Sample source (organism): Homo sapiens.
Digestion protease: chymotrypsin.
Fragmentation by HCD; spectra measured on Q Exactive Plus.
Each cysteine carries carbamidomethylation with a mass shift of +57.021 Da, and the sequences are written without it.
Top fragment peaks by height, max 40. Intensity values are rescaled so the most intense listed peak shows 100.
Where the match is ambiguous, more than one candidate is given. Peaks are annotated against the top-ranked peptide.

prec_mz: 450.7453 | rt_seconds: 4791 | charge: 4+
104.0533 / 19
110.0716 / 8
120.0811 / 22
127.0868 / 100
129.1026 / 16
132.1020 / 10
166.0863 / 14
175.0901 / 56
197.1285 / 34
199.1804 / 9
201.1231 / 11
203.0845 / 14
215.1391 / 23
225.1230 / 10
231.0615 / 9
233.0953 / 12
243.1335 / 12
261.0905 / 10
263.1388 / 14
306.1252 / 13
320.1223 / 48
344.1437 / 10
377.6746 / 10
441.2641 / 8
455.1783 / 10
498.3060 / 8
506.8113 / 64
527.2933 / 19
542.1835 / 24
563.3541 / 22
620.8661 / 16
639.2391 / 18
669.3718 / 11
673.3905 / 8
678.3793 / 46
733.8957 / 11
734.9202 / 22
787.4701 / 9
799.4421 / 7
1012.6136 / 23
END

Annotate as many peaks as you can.
y1 +L 132.1020, y6 787.4701, y8 +PK 1012.6136, y8++ 506.8113, y9++ +L 563.3541, y10++ +D 620.8661, y11++ +D 678.3793, y12++ +L 734.9202, y13++ +E 799.4421, b2 +AM 203.0845, y2-H2O 243.1335, y11-H2O++ 669.3718, a2 175.0901, DD internal 231.0615, ME-CO internal 233.0953, ME internal 261.0905, LDD internal 344.1437, imm M 104.0533

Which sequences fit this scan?
1) AMELDDLPKERLKEL | 99%

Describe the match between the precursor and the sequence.
Against the calculated m/z of 450.7447, the error is +1.2 ppm.

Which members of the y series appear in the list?
y1, y6, y8, y9, y10, y11, y12 and y13.

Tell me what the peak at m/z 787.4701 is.
m/z 787.4701 is identified as y6, representing the last 6 residues (ERLKEL), charge 1+.